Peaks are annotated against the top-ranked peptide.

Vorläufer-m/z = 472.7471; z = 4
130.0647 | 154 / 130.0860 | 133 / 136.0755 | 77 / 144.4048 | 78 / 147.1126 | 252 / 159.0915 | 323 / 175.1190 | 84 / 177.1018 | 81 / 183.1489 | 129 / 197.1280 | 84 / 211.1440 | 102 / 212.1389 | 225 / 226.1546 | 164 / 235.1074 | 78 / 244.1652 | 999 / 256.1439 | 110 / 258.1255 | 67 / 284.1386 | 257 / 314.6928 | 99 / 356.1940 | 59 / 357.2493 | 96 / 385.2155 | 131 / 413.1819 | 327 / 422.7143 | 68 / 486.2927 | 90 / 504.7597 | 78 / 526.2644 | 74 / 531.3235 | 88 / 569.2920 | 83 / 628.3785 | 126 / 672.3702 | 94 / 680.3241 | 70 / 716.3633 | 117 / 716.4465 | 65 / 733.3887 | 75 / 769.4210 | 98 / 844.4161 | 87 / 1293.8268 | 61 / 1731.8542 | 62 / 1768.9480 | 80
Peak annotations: y1 147.1126, y2 244.1652, y3 357.2493, y4 486.2927, y5 672.3702, y6 769.4210, y6^2+ 385.2155, b7 844.4161, b7^2+ 422.7143, y1-17 130.0860, y2-18 226.1546, b2-64 212.1389, b2-18 258.1255, b6-18^2+ 356.1940, internal PL-28 183.1489, internal PL 211.1440, internal PW-28 256.1439, internal PW 284.1386, internal PWE 413.1819, internal PWEI 526.2644, internal PLKDD 569.2920, internal PLKDDF 716.3633, immonium W 159.0915
Likeliest peptide: KM(+15.99)PLKDDFQPWEIPK
Posterior probability: 99%
Other contenders: n/a
Mods: oxidation on M2 | Monoisotopic mass: 1886.9601 Da | Precursor mass error: -0.4 ppm | Measured neutral mass: 1886.959 Da | Residues whose order the peaks leave open: K1-D7, F8-Q9

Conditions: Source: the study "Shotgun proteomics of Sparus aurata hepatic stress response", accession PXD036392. The sample originates from Sparus aurata. The sample: material: liver; trial: overcrowding; time: 54 days. Cleaved with trypsin. Spectrometer: Q Exactive.